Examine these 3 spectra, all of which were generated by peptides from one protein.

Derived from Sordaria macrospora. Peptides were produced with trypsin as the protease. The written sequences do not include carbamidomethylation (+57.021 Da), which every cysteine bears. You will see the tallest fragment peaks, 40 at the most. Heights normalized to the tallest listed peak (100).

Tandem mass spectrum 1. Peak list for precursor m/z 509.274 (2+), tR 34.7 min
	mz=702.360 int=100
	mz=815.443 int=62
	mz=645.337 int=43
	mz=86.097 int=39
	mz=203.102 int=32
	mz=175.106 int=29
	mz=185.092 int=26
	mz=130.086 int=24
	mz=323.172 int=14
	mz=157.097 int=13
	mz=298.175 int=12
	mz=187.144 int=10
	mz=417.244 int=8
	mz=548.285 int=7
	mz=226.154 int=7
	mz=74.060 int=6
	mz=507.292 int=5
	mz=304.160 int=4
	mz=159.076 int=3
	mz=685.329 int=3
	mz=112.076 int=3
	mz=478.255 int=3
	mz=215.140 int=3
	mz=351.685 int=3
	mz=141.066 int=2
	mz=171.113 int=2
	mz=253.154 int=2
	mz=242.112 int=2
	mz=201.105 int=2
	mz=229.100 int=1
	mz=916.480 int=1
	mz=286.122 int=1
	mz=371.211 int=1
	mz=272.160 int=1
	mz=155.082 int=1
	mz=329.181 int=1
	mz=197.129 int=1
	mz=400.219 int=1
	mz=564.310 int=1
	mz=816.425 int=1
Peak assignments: [(702.36, "y6"), (815.44, "y7"), (645.34, "y5"), (86.10, "imm(L/I)"), (203.10, "b2"), (175.11, "a2"), (185.09, "b2-H2O"), (323.17, "y5^2+"), (298.18, "b3-H2O"), (187.14, "int. TL-CO"), (417.24, "y3"), (548.29, "y4"), (74.06, "a1"), (304.16, "y2"), (685.33, "y6-NH3"), (215.14, "int. TL"), (351.69, "y6^2+"), (171.11, "int. LG"), (201.11, "int. PM-CO"), (229.10, "int. PM"), (286.12, "int. GPM"), (272.16, "int. TLG"), (155.08, "int. GP"), (197.13, "int. TL-H2O"), (400.22, "y3-NH3")]
Assignment: TTLGPMIER (very high, 99%)

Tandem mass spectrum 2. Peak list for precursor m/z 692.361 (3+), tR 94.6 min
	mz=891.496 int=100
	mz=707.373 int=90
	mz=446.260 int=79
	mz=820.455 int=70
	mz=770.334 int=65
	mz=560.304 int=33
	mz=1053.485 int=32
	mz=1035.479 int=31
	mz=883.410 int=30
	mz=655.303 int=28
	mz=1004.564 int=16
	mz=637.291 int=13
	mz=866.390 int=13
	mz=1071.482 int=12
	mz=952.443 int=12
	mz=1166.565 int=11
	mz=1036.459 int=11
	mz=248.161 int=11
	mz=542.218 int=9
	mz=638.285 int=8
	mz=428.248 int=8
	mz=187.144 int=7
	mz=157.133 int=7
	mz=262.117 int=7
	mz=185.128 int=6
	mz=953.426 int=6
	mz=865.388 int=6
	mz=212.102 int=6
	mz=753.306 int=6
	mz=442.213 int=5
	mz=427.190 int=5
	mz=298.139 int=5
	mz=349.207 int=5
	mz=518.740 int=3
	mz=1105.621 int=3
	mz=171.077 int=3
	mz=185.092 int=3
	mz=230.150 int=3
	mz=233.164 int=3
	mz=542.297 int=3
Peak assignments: [(891.50, "y8"), (707.37, "y6"), (446.26, "y4"), (820.46, "y7"), (770.33, "b7"), (560.30, "y5"), (1053.49, "b10-H2O"), (883.41, "b8"), (655.30, "b6"), (1004.56, "y9"), (637.29, "b6-H2O"), (866.39, "b8-NH3"), (1071.48, "b10"), (952.44, "b9-H2O"), (1166.57, "b11-H2O"), (248.16, "y2"), (542.22, "b5"), (638.29, "b6-NH3"), (428.25, "y4-H2O"), (157.13, "int. LA-CO"), (262.12, "int. FN"), (185.13, "int. LA"), (953.43, "b9-NH3"), (865.39, "b8-H2O"), (212.10, "int. PN"), (753.31, "b7-NH3"), (427.19, "int. PNNT"), (349.21, "y3"), (1105.62, "y10"), (185.09, "a2"), (230.15, "y2-H2O"), (542.30, "y5-H2O")]
Assignment: DPNNTIDISTLALFNPTTK (very high, 99%)

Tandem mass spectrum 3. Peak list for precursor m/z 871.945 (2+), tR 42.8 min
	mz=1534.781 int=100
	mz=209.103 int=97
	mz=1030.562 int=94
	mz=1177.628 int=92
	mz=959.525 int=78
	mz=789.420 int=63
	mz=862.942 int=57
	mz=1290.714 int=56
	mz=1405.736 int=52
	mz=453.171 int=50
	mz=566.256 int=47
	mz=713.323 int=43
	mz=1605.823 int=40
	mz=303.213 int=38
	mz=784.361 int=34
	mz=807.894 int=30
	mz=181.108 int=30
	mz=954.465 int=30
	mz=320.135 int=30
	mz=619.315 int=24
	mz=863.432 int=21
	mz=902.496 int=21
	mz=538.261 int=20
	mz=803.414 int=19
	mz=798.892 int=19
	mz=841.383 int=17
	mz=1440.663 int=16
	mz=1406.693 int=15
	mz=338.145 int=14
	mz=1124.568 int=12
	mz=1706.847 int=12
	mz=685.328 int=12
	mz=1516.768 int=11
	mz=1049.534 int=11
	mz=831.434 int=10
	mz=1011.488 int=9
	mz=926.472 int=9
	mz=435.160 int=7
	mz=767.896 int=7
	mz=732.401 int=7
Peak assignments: [(1534.78, "y14"), (209.10, "b2"), (1030.56, "y10"), (1177.63, "y11"), (959.53, "y9"), (789.42, "y7"), (862.94, "prec-H2O^2+"), (1290.71, "y12"), (1405.74, "y13"), (453.17, "b4"), (566.26, "b5"), (713.32, "b6"), (1605.82, "y15"), (303.21, "y2"), (784.36, "b7"), (181.11, "a2"), (954.47, "b9"), (320.14, "b3-H2O"), (619.32, "y5"), (863.43, "prec-NH3^2+"), (902.50, "y8"), (538.26, "a5"), (803.41, "y15^2+"), (798.89, "b15^2+"), (841.38, "b8"), (1440.66, "b14"), (338.15, "b3"), (1124.57, "b11"), (685.33, "a6"), (1516.77, "y14-H2O"), (1011.49, "b10"), (926.47, "a9"), (435.16, "b4-H2O"), (767.90, "y14^2+"), (732.40, "y6")]
Assignment: HAEDLFAGIGISNDRK (very high, 99%)

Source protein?
Eukaryotic translation initiation factor 3 subunit J (HCR1, A0A8S8ZQS6).

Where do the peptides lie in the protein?
HAEDLFAGIGISNDRK (120-135), DPNNTIDISTLALFNPTTK (149-167), TTLGPMIER (175-183).

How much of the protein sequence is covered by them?
Coverage: 44 of 270 residues, 16%.